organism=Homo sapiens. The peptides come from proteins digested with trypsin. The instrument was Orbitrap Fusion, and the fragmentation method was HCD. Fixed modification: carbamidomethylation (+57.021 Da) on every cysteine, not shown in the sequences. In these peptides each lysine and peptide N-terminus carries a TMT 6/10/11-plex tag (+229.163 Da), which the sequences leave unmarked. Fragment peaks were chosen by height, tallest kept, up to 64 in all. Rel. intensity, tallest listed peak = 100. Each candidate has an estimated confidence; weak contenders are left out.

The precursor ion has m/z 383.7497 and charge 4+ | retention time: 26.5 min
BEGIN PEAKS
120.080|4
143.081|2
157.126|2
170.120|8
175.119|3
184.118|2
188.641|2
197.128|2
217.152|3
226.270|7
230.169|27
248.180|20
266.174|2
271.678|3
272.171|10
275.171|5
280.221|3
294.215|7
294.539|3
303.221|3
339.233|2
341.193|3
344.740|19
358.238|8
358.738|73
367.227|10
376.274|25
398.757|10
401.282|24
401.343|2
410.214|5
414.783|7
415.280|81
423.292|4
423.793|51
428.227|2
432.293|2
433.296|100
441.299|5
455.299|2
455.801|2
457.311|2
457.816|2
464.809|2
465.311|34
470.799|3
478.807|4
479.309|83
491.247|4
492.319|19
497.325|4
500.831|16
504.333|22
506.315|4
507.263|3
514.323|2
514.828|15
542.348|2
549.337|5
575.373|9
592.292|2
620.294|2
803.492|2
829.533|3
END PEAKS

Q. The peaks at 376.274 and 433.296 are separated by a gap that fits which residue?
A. The gap equals 57.022 and corresponds to glycine (G), which has a residue mass of 57.021.

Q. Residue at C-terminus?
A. That is lysine (K).

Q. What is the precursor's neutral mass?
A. From (m/z − 1.00728) × 4 we get 1530.970 Da.

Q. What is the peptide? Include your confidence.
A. KELQAAGK (confidence 0.99)

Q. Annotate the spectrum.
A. [(143.08, "int(AA)"), (188.64, "y1²⁺"), (217.15, "y2²⁺"), (230.17, "whole tag"), (294.22, "b1²⁺"), (358.74, "b2²⁺"), (376.27, "y1"), (415.28, "b3²⁺"), (433.30, "y2"), (470.80, "b4-NH3²⁺"), (479.31, "b4²⁺"), (504.33, "y3"), (506.32, "b5-NH3²⁺"), (514.83, "b5²⁺"), (575.37, "y4")]

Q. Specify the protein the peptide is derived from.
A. Glucose-6-phosphate isomerase (GPI, P06744), residues 447 to 454.

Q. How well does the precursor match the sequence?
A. m/z (calc) = 383.7498; error = -0.3 ppm.